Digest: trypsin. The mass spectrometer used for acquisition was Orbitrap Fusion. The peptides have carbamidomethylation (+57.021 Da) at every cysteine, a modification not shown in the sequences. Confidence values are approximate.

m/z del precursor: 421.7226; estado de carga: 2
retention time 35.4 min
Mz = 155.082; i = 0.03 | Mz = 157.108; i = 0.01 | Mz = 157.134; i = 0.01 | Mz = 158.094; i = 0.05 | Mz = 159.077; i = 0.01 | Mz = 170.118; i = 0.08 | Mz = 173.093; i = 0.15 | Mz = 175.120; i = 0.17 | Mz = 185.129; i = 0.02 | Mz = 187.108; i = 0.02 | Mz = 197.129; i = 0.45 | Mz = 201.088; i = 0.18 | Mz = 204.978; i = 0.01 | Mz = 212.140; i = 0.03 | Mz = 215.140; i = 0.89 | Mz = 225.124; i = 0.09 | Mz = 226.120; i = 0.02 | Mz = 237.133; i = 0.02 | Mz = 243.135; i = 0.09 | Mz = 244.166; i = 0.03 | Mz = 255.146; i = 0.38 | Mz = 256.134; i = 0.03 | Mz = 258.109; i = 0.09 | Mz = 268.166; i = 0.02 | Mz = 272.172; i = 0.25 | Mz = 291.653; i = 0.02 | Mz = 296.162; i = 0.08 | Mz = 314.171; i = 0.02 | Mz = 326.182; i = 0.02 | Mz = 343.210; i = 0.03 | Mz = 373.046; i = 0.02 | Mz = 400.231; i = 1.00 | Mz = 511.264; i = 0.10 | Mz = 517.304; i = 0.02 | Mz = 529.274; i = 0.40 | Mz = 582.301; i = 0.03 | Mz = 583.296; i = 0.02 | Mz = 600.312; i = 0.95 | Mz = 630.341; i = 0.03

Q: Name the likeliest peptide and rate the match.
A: EIAEGAPR (confident)

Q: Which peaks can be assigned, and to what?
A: 157.108: y1-H2O | 157.134: internal IA-CO | 158.094: y1-NH3 | 173.093: internal AE-CO | 175.120: y1 | 185.129: internal IA | 201.088: internal AE | 215.140: a2 | 225.124: b2-H2O | 226.120: internal GAP | 243.135: b2 | 255.146: y2-NH3 | 256.134: y5-H2O^2+ | 258.109: internal AEG | 272.172: y2 | 291.653: y6-H2O^2+ | 296.162: b3-H2O | 314.171: b3 | 326.182: y3-NH3 | 343.210: y3 | 400.231: y4 | 511.264: y5-H2O | 529.274: y5 | 582.301: y6-H2O | 600.312: y6

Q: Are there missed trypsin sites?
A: No.

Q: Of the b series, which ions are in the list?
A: b2 and b3.